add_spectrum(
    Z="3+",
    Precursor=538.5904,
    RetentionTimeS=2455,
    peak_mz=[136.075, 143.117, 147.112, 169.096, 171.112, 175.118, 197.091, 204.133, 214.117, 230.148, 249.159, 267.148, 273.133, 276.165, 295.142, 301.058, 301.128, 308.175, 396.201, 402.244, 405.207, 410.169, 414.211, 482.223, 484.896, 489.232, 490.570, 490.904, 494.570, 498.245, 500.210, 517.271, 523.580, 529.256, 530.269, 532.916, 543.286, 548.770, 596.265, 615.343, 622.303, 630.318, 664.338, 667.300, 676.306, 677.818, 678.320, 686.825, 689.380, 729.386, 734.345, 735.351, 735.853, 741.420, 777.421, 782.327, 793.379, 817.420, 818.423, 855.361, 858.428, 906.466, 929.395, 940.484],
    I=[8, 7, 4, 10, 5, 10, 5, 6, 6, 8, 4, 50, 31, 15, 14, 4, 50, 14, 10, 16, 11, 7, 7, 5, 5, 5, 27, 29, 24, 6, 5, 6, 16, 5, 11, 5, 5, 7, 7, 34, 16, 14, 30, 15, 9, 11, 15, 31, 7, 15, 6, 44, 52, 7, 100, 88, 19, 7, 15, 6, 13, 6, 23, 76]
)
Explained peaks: [(175.118, "y1"), (214.117, "a2"), (276.165, "y2"), (308.175, "y5²⁺"), (405.207, "y3"), (490.570, "y12³⁺"), (490.904, "y12³⁺+i"), (498.245, "y8²⁺"), (500.210, "b8²⁺"), (532.916, "precursor-NH3³⁺"), (548.770, "y9²⁺"), (615.343, "y5"), (622.303, "y10²⁺"), (677.818, "y11-H2O²⁺"), (678.320, "y11-H2O²⁺+i"), (686.825, "y11²⁺"), (729.386, "y6"), (735.351, "y12²⁺"), (735.853, "y12²⁺+i"), (858.428, "y7")]
Peptide call: (+57.02)-SPEFTHENPLETR
Posterior probability: 0.85
PTMs: carbamidomethylation on the N-terminus
Molecular formula: C69H104N20O25
Theoretical neutral mass: 1612.7481 Da
Precursor error: +0.8 ppm
Explained intensity: 32%
Cleavages seen: 11 of 12
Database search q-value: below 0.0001
Taxon: Homo sapiens
Order not shown by the fragments: P9-L10

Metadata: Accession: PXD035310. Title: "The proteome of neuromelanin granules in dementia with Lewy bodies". The sample was obtained from Homo sapiens. Proteins were digested with trypsin. The peptide ions were fragmented by HCD; the mass spectrometer was Orbitrap Fusion Lumos.